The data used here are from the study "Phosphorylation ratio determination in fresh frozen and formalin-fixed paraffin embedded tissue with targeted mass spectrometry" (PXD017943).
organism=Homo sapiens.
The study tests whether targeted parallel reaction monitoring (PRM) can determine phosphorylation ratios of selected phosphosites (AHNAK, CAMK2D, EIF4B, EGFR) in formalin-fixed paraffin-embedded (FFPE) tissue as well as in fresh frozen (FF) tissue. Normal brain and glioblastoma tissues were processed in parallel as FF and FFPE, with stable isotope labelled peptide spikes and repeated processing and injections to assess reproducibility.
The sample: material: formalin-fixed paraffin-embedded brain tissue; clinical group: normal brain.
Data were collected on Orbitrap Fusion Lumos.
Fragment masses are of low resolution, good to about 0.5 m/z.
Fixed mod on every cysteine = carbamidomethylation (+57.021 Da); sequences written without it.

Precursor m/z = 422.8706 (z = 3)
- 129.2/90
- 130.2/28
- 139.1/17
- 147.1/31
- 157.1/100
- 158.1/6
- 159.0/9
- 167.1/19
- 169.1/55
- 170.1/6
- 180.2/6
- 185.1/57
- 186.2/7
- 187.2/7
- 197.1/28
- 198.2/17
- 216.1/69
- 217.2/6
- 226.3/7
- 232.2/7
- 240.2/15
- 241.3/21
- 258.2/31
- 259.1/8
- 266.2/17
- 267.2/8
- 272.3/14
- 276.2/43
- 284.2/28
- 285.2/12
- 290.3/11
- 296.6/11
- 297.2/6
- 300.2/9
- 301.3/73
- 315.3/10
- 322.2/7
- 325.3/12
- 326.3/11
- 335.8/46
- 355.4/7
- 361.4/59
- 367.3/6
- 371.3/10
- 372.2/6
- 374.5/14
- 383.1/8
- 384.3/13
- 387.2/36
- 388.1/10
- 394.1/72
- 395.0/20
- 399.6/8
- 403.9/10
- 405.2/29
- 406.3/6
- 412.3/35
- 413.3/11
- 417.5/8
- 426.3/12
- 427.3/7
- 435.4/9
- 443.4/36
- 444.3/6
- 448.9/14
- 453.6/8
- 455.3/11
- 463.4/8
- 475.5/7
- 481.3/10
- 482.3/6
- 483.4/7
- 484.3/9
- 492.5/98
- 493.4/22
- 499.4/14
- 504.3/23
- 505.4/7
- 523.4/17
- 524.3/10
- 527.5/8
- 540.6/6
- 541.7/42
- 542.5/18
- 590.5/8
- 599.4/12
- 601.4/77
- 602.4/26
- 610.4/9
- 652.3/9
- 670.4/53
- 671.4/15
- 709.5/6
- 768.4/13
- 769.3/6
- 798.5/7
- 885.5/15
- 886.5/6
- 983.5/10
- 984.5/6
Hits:
1) SPVSKS[Phospho]PVEEK, almost certain, 99%
PTMs: phosphorylation on S6
Formula: C51H88N13O22P
Precursor error: -0.4 ppm
Matched intensity: 51%
Backbone bonds with an ion: 10 of 10
Protein: Neurofilament medium polypeptide (NEFM, P07197)
Position in protein: 667-677
Precursor neutral mass: 1265.590 Da
Interpreted peaks:
147.1  y1
276.2  y2
405.2  y3
504.3  y4
601.4  y5
301.3  y5^2+
768.4  y6
448.9  y7^2+
983.5  y8
492.5  y8^2+
541.7  y9^2+
590.5  y10^2+
394.1  y10^3+
185.1  b2
284.2  b3
371.3  b4
499.4  b5
129.2  y1-H2O
335.8  y6-H3PO4^2+
798.5  y7-H3PO4
885.5  y8-H3PO4
443.4  y8-H3PO4^2+
167.1  b2-H2O
481.3  b5-H2O
241.3  b5-H2O^2+
157.1  a2
406.3  y3 isotope
505.4  y4 isotope
602.4  y5 isotope
769.3  y6 isotope
886.5  y8-H3PO4 isotope